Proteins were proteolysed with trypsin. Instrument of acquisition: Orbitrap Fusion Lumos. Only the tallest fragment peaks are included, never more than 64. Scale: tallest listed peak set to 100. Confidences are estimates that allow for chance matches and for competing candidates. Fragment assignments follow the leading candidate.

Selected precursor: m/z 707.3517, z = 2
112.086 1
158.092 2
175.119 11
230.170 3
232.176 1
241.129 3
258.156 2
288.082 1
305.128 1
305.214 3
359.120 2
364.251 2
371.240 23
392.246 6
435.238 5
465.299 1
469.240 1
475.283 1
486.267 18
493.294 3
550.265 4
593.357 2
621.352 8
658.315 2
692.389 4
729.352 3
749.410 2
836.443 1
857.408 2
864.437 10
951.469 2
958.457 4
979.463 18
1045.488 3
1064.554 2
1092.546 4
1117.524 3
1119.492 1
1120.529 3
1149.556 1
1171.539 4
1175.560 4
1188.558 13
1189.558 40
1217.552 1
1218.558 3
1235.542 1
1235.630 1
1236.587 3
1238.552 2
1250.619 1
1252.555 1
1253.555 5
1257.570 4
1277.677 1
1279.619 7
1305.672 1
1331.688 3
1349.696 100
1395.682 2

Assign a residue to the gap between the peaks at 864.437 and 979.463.
The gap equals 115.026 and corresponds to aspartate (D), which has a residue mass of 115.027.

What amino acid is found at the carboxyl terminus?
R, that is, arginine.

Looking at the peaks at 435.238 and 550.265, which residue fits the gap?
Here the gap is 115.027, a match for aspartate (D) with its residue mass of 115.027.

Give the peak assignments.
112.09 is immonium R-NH3, 158.09 is y1-NH3, 175.12 is y1, 258.16 is y2-CH4SO, 288.08 is int GDD, 305.13 is y2-NH3, 305.21 is whole tag, 359.12 is int AGDD, 364.25 is a1, 371.24 is y3-CH4SO, 392.25 is b1, 435.24 is y3, 465.30 is a2, 475.28 is b2-H2O, 486.27 is y4-CH4SO, 493.29 is b2, 550.27 is y4, 593.36 is a3, 621.35 is b3, 658.32 is y6-CH4SO, 692.39 is b4, 729.35 is y7-CH4SO, 749.41 is b5, 836.44 is a6, 857.41 is y8-CH4SO, 864.44 is b6, 951.47 is a7, 958.46 is y9-CH4SO, 979.46 is b7, 1064.55 is a8, 1092.55 is b8

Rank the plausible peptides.
(tmtpro)-STQAGDDLM(ox)R
Certainty: confident

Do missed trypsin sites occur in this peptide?
Zero.

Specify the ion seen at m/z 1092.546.
Ion: b8. m/z: 1092.546. Corresponds to the first 8 residues (STQAGDDL), charge 1+.